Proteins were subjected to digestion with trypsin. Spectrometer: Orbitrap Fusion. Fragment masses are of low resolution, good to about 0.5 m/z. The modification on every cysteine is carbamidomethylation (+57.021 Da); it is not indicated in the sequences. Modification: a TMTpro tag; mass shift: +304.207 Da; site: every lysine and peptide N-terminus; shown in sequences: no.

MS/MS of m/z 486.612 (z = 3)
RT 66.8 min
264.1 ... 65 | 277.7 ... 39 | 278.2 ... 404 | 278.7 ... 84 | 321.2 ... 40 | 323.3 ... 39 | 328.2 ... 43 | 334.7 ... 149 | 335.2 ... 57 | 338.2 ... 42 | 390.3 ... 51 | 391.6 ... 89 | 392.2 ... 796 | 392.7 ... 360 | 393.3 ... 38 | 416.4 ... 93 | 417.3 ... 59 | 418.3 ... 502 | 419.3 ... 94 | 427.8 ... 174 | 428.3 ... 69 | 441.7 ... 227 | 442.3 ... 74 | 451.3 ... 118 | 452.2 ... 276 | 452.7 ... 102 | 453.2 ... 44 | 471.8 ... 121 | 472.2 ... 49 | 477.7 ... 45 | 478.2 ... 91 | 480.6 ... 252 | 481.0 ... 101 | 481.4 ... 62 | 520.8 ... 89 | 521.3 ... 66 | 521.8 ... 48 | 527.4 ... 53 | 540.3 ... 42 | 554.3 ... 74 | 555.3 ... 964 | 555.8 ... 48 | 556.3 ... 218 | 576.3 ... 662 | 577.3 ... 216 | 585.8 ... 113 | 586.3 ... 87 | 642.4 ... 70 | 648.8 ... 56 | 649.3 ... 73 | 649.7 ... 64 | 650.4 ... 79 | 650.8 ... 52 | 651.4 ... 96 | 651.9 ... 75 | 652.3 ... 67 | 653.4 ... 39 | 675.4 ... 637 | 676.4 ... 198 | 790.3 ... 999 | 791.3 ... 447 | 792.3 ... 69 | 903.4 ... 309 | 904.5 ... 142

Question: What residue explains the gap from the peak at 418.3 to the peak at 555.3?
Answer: They sit 137.0 apart, and that matches histidine (H) (residue mass 137.1).

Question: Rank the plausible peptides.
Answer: IHLDVCQLR
Match probability: 99%

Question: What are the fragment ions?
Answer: 278.2: b2++ | 334.7: b3++ | 338.2: y5++ | 390.3: a1+ | 392.2: b4++ | 416.4: y3+ | 418.3: b1+ | 419.3: b1+ 13C | 441.7: b5++ | 452.2: y7++ | 480.6: parent-H2O+++ | 520.8: y8++ | 527.4: a2+ | 555.3: b2+ | 576.3: y4+ | 577.3: y4+ 13C | 585.8: b7++ | 642.4: b8++ | 675.4: y5+ | 676.4: y5+ 13C | 790.3: y6+ | 791.3: y6+ 13C | 903.4: y7+ | 904.5: y7+ 13C